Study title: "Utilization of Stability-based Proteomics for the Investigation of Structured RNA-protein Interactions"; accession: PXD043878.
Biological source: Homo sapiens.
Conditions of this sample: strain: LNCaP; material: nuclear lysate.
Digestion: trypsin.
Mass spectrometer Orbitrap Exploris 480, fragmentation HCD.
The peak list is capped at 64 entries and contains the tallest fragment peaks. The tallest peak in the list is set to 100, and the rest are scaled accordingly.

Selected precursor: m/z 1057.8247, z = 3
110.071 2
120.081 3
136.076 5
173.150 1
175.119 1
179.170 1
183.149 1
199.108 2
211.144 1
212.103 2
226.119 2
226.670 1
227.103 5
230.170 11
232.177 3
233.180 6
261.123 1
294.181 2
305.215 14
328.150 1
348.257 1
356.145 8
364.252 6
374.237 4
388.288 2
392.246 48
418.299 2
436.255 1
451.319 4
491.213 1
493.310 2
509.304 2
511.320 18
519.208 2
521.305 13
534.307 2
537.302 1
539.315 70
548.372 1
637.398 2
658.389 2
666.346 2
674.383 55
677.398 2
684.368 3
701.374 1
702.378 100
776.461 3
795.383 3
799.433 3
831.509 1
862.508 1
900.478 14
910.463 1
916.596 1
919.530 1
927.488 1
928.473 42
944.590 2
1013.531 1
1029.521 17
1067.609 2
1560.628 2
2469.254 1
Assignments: 451.32 y1, 637.40 y2, 862.51 y4, 919.53 y5, 436.26 b1, 537.30 b2, 666.35 b3, 795.38 b4, 1560.63 b11, 509.30 a2, 120.08 immonium F, 136.08 immonium Y, 305.22 whole tag
Proposed peptide: [TMTpro]-MTEEFDEDSGDYPLTM[Oxidation]AGPQWK[TMTpro]
Est. probability: 90%
Runners-up: none in contention
Precursor error: -5.9 ppm
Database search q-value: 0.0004
Protein's organism: Homo sapiens
Observed mass: 3170.452 Da
Residues whose order the peaks leave open: F5-D11, Y12-A17, P19-Q20